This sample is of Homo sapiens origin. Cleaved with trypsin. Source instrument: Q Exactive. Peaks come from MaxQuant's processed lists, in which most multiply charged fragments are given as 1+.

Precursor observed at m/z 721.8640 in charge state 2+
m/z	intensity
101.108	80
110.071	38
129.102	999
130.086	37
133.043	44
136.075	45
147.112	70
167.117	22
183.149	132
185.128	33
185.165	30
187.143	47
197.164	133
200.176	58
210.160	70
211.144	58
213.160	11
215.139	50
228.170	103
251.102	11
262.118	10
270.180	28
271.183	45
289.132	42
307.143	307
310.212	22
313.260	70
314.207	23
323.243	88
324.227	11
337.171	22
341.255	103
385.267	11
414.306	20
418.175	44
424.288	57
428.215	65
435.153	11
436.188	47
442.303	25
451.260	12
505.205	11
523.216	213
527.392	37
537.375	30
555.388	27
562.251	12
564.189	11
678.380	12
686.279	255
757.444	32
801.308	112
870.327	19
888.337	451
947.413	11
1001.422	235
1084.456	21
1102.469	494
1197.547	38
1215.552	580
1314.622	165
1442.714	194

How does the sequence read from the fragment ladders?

Precursor record: m/z 721.8640 | charge 2+ | neutral mass 1441.713 Da.

y series, read from the C-terminus, starting from water plus a proton (19.018):
y1 147.112: +128.094 = K
y2 307.143: +160.031 = C(+57.02)
y3 436.188: +129.045 = E
y4 523.216: +87.028 = S
y5 686.279: +163.063 = Y
y6 801.308: +115.029 = D
y7 888.337: +87.029 = S
y8 1001.422: +113.085 = L/I
y9 1102.469: +101.047 = T
y10 1215.552: +113.083 = L/I
y11 1314.622: +99.070 = V
Spacing between the final y ion and MH+: 128.10 = K

b ladder (N-terminus first), start = proton (1.007):
b2 228.170: +227.163 = a mass that would fit K + V
b3 341.255: +113.085 = L/I
b4 442.303: +101.048 = T
b5 555.388: +113.085 = L/I
b7 757.444: +202.056 = a mass that would fit D + S

Match: KVITISDYSEC[+57.0215]K, calculated mass 1441.712 Da. Telling L from I takes more than these masses.

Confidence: very high, 99%
Ion assignments: 129.102 y1-H2O, 1215.552 y10, 1102.469 y9, 888.337 y7, 307.143 y2, 686.279 y5, 1001.422 y8, 523.216 y4, 1442.714 p, 1314.622 y11, 801.308 y6, 341.255 b3, 228.170 b2, 323.243 b3-H2O, 101.108 a1, 313.260 a3, 210.160 b2-H2O, 147.112 y1, 211.144 b2-NH3, 200.176 a2, 424.288 b4-H2O, 215.139 internal-IT, 436.188 y3, 187.143 internal-IT-CO, 136.075 Imm-Y, 418.175 y3-H2O, 133.043 Imm-C(cam), 289.132 y2-H2O, 1197.547 y10-H2O, 527.392 a5, 130.086 y1-NH3, 757.444 b7, 185.165 internal-VI-CO, 537.375 b5-H2O, 555.388 b5, 442.303 b4, 314.207 internal-VIT, 1084.456 y9-H2O, 414.306 a4, 870.327 y7-H2O, 213.160 internal-VI, 505.205 y4-H2O, 324.227 b3-NH3, 251.102 internal-YS